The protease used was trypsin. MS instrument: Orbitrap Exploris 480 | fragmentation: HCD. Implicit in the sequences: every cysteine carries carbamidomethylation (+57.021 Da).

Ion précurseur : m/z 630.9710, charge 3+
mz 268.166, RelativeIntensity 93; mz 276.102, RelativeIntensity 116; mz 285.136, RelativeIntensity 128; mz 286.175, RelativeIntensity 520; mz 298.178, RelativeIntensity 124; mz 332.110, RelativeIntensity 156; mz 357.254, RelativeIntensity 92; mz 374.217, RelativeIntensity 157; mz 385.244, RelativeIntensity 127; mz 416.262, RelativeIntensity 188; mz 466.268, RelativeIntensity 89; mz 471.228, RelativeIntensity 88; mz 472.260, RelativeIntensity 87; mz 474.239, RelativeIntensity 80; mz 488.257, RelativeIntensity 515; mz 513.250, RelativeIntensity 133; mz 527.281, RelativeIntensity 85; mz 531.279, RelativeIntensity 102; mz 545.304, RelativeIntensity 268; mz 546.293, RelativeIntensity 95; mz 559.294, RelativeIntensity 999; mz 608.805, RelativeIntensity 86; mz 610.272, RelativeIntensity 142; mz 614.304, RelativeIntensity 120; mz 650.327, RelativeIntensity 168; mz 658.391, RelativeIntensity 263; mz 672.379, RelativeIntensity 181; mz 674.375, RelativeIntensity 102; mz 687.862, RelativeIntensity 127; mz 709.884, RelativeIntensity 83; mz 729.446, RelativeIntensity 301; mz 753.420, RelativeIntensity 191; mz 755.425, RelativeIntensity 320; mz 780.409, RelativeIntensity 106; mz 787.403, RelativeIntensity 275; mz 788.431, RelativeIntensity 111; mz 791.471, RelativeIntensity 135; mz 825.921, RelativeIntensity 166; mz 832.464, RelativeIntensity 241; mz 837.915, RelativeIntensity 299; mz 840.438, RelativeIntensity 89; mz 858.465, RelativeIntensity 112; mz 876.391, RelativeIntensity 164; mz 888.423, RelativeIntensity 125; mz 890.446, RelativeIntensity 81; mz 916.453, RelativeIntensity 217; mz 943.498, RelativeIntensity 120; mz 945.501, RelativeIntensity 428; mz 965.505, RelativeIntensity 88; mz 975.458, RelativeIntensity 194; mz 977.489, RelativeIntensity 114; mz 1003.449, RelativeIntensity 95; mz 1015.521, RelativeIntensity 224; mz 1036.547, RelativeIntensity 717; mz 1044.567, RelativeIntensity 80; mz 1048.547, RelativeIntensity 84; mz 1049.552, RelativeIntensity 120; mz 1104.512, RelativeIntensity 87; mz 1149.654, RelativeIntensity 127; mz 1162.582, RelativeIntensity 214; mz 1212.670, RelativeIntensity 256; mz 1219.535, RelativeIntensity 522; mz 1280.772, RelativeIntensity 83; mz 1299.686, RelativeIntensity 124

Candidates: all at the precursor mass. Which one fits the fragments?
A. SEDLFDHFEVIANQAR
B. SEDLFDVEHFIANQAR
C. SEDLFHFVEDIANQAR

C = SEDLFHFVEDIANQAR. Matching b and y ions: 10 for A, 10 for B and 17 for C.

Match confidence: secure
Marked peaks: b3 at 332.110 | y3 at 374.217 | y4-NH3 at 471.228 | y4 at 488.257 | int(DLFH) at 513.250 | y5 at 559.294 | b10++ at 610.272 | y11++ at 650.327 | y6 at 672.379 | y13++ at 780.409 | y7 at 787.403 | y14++ at 837.915 | b7 at 876.391 | y8 at 916.453 | b8 at 975.458 | y9 at 1015.521 | b9 at 1104.512 | y10 at 1162.582 | b10 at 1219.535